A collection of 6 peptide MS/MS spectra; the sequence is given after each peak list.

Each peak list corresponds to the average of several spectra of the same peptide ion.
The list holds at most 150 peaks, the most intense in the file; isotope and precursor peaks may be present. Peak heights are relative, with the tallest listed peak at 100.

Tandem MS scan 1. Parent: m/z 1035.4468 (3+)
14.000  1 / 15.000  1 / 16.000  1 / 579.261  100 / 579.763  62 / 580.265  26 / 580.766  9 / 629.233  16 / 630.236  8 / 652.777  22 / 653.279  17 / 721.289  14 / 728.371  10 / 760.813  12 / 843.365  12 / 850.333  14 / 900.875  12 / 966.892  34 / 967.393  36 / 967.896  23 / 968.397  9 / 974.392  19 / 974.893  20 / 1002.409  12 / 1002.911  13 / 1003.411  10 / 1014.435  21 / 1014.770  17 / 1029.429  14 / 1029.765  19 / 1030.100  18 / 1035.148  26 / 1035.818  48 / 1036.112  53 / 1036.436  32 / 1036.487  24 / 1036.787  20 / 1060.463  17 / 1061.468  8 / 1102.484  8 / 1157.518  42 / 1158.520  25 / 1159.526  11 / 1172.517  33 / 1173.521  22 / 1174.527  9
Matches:
1) LGLSIDEDEEAPEADTDM(ox)PPLEDDAGESK	strong, 90%
Modified residues: oxidation on M18
Formula: C127H198N30O58S
Annotation: 721.289 is y7, 850.333 is y8, 1060.463 is y10, 1157.518 is y11, 579.261 is y11++, 652.777 is y12++, 760.813 is y14++, 966.892 is y18++, 1002.409 is y19++, 728.371 is b7, 1172.517 is b11, 1029.429 is parent-H2O+++, 629.233 is internal PEADTD, 579.763 is y11++ M+1, 580.265 is y11++ M+2, 580.766 is y11++ M+3, 630.236 is internal PEADTD M+1, 653.279 is y12++ M+1, 967.393 is y18++ M+1, 967.896 is y18++ M+2, 968.397 is y18++ M+3, 1002.911 is y19++ M+1, 1003.411 is y19++ M+2, 1029.765 is parent-H2O+++ M+1, 1030.100 is parent-H2O+++ M+2, 1061.468 is y10 M+1, 1158.520 is y11 M+1, 1159.526 is y11 M+2, 1173.521 is b11 M+1, 1174.527 is b11 M+2

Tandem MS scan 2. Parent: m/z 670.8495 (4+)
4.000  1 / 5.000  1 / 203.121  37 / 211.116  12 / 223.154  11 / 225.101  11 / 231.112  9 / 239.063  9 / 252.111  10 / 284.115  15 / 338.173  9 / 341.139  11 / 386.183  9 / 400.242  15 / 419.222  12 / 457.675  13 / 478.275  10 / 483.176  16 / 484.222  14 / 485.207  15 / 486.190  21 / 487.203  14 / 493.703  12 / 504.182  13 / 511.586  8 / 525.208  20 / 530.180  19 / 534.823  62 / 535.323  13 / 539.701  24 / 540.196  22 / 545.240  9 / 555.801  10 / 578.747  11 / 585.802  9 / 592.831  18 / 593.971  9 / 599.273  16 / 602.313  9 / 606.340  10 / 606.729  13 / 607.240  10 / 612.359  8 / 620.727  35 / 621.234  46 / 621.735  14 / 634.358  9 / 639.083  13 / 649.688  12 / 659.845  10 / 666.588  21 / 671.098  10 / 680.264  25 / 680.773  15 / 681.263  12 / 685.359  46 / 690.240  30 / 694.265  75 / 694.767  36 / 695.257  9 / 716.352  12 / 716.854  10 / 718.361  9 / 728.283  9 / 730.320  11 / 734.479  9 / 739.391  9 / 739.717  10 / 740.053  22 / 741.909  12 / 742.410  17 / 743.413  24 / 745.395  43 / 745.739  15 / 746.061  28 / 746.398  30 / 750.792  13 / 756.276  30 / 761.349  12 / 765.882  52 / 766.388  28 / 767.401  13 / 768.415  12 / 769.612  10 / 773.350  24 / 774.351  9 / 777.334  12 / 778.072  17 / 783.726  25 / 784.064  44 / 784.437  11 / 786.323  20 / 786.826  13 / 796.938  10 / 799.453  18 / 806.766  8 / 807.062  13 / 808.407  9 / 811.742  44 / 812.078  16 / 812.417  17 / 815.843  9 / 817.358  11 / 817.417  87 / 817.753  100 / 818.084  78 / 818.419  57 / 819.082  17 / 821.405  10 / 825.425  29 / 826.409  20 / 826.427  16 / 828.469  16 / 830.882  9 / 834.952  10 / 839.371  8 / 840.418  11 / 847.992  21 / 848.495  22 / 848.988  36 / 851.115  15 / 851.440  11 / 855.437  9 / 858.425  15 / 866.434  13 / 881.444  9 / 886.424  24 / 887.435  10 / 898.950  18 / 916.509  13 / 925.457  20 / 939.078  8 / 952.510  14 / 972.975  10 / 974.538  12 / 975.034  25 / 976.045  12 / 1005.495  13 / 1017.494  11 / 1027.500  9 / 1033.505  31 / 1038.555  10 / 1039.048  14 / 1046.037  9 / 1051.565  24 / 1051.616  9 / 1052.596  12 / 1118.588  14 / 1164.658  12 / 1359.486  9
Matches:
1) MVTDGTEN(deam)HLVLWDLRPLGLTGNK	very strong, 99%
Modified residues: deamidation on N8
Formula: C118H190N32O37S
Annotation: 419.222 is y4, 799.453 is y8, 400.242 is y8++, 478.275 is y9++, 534.823 is y10++, 685.359 is y12++, 741.909 is y13++, 847.992 is y15++, 916.509 is y16++, 649.688 is y17+++, 1038.555 is y18++, 745.395 is y20+++, 783.726 is y21+++, 817.417 is y22+++, 231.112 is b2, 493.703 is b9++, 1051.616 is y10-NH3, 486.190 is b5-H2O, 203.121 is a2, 666.588 is parent-NH3++++, 483.176 is internal TEN(deam)H, 535.323 is y10++ M+1, 742.410 is y13++ M+1, 745.739 is y20+++ M+1, 746.061 is y20+++ M+2, 746.398 is y20+++ M+3, 784.064 is y21+++ M+1, 817.753 is y22+++ M+1, 818.084 is y22+++ M+2, 818.419 is y22+++ M+3, 848.495 is y15++ M+1, 848.988 is y15++ M+2, 1039.048 is y18++ M+1

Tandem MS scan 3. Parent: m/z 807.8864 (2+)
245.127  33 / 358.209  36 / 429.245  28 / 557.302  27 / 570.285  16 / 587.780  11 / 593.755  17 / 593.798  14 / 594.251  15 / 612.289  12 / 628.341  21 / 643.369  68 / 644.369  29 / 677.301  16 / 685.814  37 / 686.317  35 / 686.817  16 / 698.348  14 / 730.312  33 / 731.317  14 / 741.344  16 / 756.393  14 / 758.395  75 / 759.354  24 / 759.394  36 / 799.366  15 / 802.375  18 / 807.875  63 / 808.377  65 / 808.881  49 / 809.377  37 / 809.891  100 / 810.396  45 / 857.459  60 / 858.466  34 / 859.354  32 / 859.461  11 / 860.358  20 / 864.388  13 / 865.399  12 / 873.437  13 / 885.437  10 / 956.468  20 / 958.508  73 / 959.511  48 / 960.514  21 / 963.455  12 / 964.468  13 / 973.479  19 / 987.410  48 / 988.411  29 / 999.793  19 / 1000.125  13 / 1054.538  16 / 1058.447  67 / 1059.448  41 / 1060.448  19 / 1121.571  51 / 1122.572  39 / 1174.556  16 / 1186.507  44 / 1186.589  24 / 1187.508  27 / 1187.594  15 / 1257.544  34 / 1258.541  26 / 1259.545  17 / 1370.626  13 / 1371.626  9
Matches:
1) LMLAQAQEC(cam)FFEK	very strong, 99%
Modified residues: carbamidomethylation on C9
Formula: C72H111N17O21S2
Annotation: 570.285 is y4, 730.312 is y5, 859.354 is y6, 987.410 is y7, 1058.447 is y8, 1186.507 is y9, 593.755 is y9++, 1257.544 is y10, 1370.626 is y11, 685.814 is y11++, 245.127 is b2, 358.209 is b3, 429.245 is b4, 557.302 is b5, 628.341 is b6, 756.393 is b7, 885.437 is b8, 677.301 is y11-NH3++, 799.366 is parent-NH3++, 807.875 is parent++, 594.251 is y9++ M+1, 686.317 is y11++ M+1, 686.817 is y11++ M+2, 731.317 is y5 M+1, 808.377 is parent++ M+1, 808.881 is parent++ M+2, 809.377 is parent++ M+3, 860.358 is y6 M+1, 988.411 is y7 M+1, 1059.448 is y8 M+1, 1060.448 is y8 M+2, 1187.508 is y9 M+1, 1258.541 is y10 M+1, 1259.545 is y10 M+2, 1371.626 is y11 M+1

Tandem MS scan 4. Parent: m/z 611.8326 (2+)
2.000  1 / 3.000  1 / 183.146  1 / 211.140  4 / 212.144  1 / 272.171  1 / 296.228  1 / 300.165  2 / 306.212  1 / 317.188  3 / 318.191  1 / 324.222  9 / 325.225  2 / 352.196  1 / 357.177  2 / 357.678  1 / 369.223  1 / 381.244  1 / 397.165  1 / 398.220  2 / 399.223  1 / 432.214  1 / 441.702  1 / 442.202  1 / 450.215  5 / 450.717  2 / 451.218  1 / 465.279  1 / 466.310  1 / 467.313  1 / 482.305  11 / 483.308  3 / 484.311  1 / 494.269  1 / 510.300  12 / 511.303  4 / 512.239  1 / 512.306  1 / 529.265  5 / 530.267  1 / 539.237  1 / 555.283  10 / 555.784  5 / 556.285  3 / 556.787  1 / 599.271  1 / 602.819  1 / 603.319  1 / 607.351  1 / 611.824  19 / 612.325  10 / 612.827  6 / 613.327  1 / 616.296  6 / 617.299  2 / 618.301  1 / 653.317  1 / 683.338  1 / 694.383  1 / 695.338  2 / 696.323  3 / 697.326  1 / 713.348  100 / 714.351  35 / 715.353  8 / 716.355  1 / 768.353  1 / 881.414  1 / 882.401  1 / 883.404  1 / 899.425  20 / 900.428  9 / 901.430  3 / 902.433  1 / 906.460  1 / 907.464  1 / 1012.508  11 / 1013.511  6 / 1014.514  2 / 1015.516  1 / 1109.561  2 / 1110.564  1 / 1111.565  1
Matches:
1) LPLWPSPDAAR	very strong, 99%
Modified residues: none
Formula: C57H87N15O15
Annotation: 317.188 is y3, 432.214 is y4, 529.265 is y5, 616.296 is y6, 713.348 is y7, 357.177 is y7++, 899.425 is y8, 450.215 is y8++, 1012.508 is y9, 1109.561 is y10, 555.283 is y10++, 211.140 is b2, 324.222 is b3, 510.300 is b4, 607.351 is b5, 694.383 is b6, 906.460 is b8, 300.165 is y3-NH3, 512.239 is y5-NH3, 599.271 is y6-NH3, 695.338 is y7-H2O, 696.323 is y7-NH3, 881.414 is y8-H2O, 882.401 is y8-NH3, 441.702 is y8-NH3++, 306.212 is b3-H2O, 183.146 is a2, 296.228 is a3, 482.305 is a4, 602.819 is parent-H2O++, 611.824 is parent++, 397.165 is internal PSPD, 494.269 is internal PLWP, 539.237 is internal PSPDAA, 212.144 is b2 M+1, 318.191 is y3 M+1, 325.225 is b3 M+1, 357.678 is y7++ M+1, 442.202 is y8-NH3++ M+1, 450.717 is y8++ M+1, 451.218 is y8++ M+2, 483.308 is a4 M+1, 484.311 is a4 M+2, 511.303 is b4 M+1, 512.306 is b4 M+2, 530.267 is y5 M+1, 555.784 is y10++ M+1, 556.285 is y10++ M+2, 556.787 is y10++ M+3, 603.319 is parent-H2O++ M+1, 612.325 is parent++ M+1, 612.827 is parent++ M+2, 613.327 is parent++ M+3, 617.299 is y6 M+1, 618.301 is y6 M+2, 697.326 is y7-NH3 M+1, 714.351 is y7 M+1, 715.353 is y7 M+2, 716.355 is y7 M+3, 883.404 is y8-NH3 M+1, 900.428 is y8 M+1, 901.430 is y8 M+2, 902.433 is y8 M+3, 907.464 is b8 M+1, 1013.511 is y9 M+1, 1014.514 is y9 M+2, 1015.516 is y9 M+3, 1110.564 is y10 M+1, 1111.565 is y10 M+2

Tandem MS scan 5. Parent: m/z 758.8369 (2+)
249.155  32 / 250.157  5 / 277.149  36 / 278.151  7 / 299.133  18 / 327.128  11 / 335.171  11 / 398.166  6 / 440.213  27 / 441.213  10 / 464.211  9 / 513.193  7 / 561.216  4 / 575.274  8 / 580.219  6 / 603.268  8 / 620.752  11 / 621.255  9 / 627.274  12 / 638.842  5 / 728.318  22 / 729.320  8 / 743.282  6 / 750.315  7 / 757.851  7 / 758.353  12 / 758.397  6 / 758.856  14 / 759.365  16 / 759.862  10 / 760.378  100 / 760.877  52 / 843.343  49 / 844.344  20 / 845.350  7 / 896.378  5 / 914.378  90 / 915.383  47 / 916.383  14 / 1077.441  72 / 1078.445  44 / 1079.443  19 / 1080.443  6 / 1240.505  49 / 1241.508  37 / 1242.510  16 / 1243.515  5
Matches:
1) LYYYADTYEMGK	very strong, 99%
Modified residues: none
Formula: C71H97N13O22S
Annotation: 335.171 is y3, 464.211 is y4, 627.274 is y5, 728.318 is y6, 843.343 is y7, 914.378 is y8, 1077.441 is y9, 1240.505 is y10, 620.752 is y10++, 277.149 is b2, 440.213 is b3, 603.268 is b4, 896.378 is y8-H2O, 249.155 is a2, 575.274 is a4, 750.315 is parent-NH3++, 299.133 is internal YY-CO, 327.128 is internal YY, 398.166 is internal YYA, 513.193 is internal YYAD, 250.157 is a2 M+1, 278.151 is b2 M+1, 441.213 is b3 M+1, 621.255 is y10++ M+1, 729.320 is y6 M+1, 844.344 is y7 M+1, 845.350 is y7 M+2, 915.383 is y8 M+1, 916.383 is y8 M+2, 1078.445 is y9 M+1, 1079.443 is y9 M+2, 1080.443 is y9 M+3, 1241.508 is y10 M+1, 1242.510 is y10 M+2, 1243.515 is y10 M+3

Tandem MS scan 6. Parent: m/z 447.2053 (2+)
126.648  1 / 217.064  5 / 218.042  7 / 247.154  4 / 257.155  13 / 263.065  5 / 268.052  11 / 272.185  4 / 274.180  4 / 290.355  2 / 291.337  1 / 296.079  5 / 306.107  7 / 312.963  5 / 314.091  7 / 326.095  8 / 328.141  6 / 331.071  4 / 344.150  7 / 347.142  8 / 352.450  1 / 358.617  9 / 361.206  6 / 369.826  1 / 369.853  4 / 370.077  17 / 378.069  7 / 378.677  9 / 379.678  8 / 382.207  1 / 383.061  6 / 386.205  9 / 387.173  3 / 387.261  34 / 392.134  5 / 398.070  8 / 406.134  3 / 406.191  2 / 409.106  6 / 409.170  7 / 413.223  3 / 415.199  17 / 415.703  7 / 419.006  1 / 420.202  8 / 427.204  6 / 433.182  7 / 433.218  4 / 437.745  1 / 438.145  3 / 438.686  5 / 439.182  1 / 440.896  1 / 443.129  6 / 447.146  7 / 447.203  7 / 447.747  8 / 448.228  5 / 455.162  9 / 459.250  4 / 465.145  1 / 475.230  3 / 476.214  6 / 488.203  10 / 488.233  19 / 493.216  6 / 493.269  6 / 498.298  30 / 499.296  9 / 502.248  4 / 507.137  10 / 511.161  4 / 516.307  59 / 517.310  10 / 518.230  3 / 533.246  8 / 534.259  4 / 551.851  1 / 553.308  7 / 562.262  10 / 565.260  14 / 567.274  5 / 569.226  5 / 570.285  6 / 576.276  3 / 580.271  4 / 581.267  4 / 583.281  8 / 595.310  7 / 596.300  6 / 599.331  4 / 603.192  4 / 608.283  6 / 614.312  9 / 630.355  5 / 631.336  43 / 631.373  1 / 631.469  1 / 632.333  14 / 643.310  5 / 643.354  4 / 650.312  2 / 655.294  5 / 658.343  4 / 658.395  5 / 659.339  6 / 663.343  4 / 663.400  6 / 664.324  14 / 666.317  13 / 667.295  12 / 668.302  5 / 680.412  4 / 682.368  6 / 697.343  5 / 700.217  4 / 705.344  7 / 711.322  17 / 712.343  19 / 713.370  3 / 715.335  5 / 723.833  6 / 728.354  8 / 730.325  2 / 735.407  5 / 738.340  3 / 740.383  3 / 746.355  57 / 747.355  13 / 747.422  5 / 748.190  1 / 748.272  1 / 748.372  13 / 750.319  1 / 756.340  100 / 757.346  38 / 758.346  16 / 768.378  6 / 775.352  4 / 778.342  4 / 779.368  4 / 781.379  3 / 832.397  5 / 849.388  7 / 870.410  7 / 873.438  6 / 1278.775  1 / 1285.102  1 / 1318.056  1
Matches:
1) M(ox)DDELVR	very strong, 99%
Modified residues: oxidation on M1
Formula: C35H60N10O15S
Annotation: 274.180 is y2, 387.261 is y3, 516.307 is y4, 631.336 is y5, 746.355 is y6, 263.065 is b2, 507.137 is b4, 257.155 is y2-NH3, 498.298 is y4-H2O, 614.312 is y5-NH3, 728.354 is y6-H2O, 314.091 is b3-CH4SO, 443.129 is b4-CH4SO, 415.199 is parent-CH4SO++, 438.686 is parent-NH3++, 447.203 is parent++, 415.703 is parent-CH4SO++ M+1, 439.182 is parent-NH3++ M+1, 499.296 is y4-H2O M+1, 517.310 is y4 M+1, 632.333 is y5 M+1, 747.355 is y6 M+1

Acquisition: The sample comes from Zea mays. Fragmentation was carried out by CID.